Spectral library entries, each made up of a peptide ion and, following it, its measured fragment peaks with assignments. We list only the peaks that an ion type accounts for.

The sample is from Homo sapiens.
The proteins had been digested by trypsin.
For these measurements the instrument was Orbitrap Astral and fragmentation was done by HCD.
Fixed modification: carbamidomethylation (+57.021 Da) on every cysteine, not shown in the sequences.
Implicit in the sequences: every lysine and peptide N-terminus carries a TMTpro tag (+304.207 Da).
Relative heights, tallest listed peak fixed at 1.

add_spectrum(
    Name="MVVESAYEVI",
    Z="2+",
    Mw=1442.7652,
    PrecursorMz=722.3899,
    peak_list=[(136.075, 1.00, "Y immonium"), (265.118, 0.11, "internal YE-CO"), (293.115, 0.38, "internal YE"), (436.254, 0.27, "b1"), (535.322, 0.97, "b2"), (634.393, 0.53, "b3"), (763.437, 0.21, "b4"), (832.463, 0.64, "b5-H2O"), (850.464, 0.30, "b5"), (903.488, 0.19, "b6-H2O"), (921.508, 0.35, "b6"), (1084.559, 0.06, "b7"), (1213.609, 0.09, "b8")]
)
Estimated probability: 0.99